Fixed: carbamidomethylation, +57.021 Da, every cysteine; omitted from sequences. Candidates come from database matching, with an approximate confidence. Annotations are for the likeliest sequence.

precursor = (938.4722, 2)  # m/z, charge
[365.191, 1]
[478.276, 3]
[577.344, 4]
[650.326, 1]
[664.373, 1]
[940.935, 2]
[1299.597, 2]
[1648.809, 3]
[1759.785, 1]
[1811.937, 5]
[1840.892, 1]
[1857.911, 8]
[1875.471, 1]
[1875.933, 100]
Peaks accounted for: 650.326 [y5], 1299.597 [y12], 1648.809 [y15 +HLV], 365.191 [b3 +LNH], 478.276 [b4 +L], 577.344 [b5 +V], 664.373 [b6 +S], 1875.933 [precursor]
Sequence: LNHLVSATM[Oxidation]SGVTTCLR
Confidence in the match: 0.90
Formula: C77H134N24O26S2
Theoretical neutral mass: 1874.9343 Da
Error: -2.3 ppm
Intensity explained: 86%
Measured neutral mass: 1874.930 Da
Peptide ends: one end was not made by the enzyme
Residues whose order the peaks leave open: L1-N2, A7-V12, T13-R17

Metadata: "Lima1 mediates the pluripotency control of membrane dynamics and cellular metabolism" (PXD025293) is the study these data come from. Sample organism: Mus musculus. Sample conditions: treatment: proximity-dependent biotinylation of Lima1 interactors; extract: anti-biotin antibody enrichment of biotinylated peptides. The proteins were cleaved with trypsin. Acquisition was done on timsTOF Pro. These are deconvoluted peaks, so an ion of higher charge, the precursor included, can appear at its 1+ m/z.